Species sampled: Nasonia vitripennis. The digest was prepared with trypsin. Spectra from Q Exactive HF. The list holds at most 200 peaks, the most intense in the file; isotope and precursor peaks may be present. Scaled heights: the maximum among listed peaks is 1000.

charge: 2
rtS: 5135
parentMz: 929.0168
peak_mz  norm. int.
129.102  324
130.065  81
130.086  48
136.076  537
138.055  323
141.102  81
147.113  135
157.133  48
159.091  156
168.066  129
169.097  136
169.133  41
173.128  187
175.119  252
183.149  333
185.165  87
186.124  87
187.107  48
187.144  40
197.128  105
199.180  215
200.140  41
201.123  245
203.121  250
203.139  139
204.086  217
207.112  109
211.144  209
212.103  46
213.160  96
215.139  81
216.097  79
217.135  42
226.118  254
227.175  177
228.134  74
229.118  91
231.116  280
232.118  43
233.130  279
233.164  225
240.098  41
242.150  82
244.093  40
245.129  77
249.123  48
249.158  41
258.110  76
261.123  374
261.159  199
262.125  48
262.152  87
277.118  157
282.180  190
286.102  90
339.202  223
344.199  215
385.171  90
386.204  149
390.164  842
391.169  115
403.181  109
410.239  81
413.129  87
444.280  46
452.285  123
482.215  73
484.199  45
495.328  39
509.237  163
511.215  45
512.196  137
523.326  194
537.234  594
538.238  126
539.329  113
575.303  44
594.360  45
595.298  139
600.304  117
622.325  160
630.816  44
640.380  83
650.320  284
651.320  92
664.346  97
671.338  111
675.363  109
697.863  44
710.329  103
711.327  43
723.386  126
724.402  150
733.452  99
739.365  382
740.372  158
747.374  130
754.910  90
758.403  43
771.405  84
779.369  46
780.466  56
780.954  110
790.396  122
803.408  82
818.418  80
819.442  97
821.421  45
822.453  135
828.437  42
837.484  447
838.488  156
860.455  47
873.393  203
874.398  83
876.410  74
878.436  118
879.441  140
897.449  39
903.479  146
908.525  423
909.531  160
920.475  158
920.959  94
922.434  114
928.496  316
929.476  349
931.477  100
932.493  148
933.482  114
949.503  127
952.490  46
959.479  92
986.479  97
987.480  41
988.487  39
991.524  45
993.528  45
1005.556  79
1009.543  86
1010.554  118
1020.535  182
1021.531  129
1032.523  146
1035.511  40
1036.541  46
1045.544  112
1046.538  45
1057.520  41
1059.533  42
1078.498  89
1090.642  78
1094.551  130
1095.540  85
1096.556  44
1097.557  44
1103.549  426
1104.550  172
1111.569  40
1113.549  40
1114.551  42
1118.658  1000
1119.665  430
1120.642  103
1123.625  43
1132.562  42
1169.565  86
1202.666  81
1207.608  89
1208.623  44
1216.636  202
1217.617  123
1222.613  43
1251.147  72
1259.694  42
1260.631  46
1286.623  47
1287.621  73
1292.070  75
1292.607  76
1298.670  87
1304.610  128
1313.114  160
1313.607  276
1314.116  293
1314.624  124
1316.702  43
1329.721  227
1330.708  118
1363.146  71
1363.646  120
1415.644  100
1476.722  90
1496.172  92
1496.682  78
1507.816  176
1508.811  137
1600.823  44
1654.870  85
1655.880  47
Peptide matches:
  GKEAPQLLAPIPYEFIA (90%)
Chemical formula: C89H137N19O24
Precursor mass error: +5.7 ppm
Intensity explained: 31%
Backbone bonds with an ion: 8 of 16
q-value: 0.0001
Protein: Large ribosomal subunit protein eL21 (100115144, A0A7M7LK22)
Neutral mass: 1856.019 Da
Interpreted peaks: y2+ at 203.139, y6+ at 739.365, y8+ at 949.503, y9+ at 1020.535, b2+ at 186.124, b4+ at 386.204, b7+ at 724.402, b8+ at 837.484, b9+ at 908.525, b11+ at 1118.658, b14+ at 1507.816, b2-NH3+ at 169.097, b8-H2O++ at 410.239, int LAP at 282.180, int PQL at 339.202, int PYE at 390.164, int PQLL at 452.285, int PQLLA at 523.326, int PYEF at 537.234, int PIPYE at 600.304, int PYEFI at 650.320, int PIPYEF at 747.374, immonium Y at 136.076, int PYE isotope at 391.169, int PYEF isotope at 538.238, int PYEFI isotope at 651.320, y6+ isotope at 740.372, b8+ isotope at 838.488, b9+ isotope at 909.531, y9+ isotope at 1021.531, b11+ isotope at 1119.665, b14+ isotope at 1508.811